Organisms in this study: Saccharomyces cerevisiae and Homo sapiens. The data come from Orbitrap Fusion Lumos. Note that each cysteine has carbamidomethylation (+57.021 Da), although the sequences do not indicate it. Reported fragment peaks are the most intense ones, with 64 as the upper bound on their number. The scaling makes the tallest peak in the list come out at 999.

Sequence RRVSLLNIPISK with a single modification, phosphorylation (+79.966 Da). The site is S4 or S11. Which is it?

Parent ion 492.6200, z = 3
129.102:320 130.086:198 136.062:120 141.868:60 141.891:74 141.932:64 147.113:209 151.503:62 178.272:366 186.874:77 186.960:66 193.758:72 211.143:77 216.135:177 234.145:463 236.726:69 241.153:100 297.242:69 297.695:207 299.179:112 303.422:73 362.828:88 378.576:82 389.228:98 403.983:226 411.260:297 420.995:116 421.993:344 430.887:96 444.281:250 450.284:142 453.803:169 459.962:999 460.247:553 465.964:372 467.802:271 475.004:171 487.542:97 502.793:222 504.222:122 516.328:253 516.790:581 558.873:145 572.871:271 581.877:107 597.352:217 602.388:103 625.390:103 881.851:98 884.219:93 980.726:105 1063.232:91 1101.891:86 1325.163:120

Site = S4; peptide = RRVS(ph)LLNIPISK. The modification must be on S4, not on S11, to fit y2 at 234.145, b7^2+ at 460.247 and b8^2+ at 516.790.

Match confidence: almost certain, 99%
Peak annotations: 129.102 -> y1-H2O, 130.086 -> y1-NH3, 147.113 -> y1, 211.143 -> int(IP), 216.135 -> y2-H2O, 234.145 -> y2, 241.153 -> b4-H3PO4^2+, 297.695 -> b5-H3PO4^2+, 411.260 -> b7-H3PO4^2+, 444.281 -> y4, 459.962 -> precursor-H3PO4^3+, 460.247 -> b7^2+, 467.802 -> b8-H3PO4^2+, 516.328 -> b9-H3PO4^2+, 516.790 -> b8^2+, 572.871 -> b10-H3PO4^2+